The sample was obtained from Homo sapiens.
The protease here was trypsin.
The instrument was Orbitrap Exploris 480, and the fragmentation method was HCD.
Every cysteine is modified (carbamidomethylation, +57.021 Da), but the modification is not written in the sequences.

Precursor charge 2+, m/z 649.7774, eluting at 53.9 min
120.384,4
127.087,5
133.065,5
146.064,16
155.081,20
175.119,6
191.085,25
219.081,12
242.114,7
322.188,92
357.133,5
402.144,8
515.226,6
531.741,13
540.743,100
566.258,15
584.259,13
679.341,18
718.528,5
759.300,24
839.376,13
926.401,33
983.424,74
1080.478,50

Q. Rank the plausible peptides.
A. MSPGSCLEDFR (99%)

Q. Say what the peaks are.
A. 540.743 = y9++, 322.188 = y2, 983.424 = y8, 1080.478 = y9, 926.401 = y7, 191.085 = a2, 155.081 = PG internal, 679.341 = y5, 566.258 = y4, 839.376 = y6, 531.741 = y9-H2O++, 584.259 = y10++, 219.081 = b2, 402.144 = PGSC internal, 242.114 = SPG internal, 175.119 = y1, 515.226 = PGSCL internal, 127.087 = PG-CO internal

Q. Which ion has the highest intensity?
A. m/z 540.743 is y9++: the last 9 residues (PGSCLEDFR), charge 2+.

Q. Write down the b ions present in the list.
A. b2.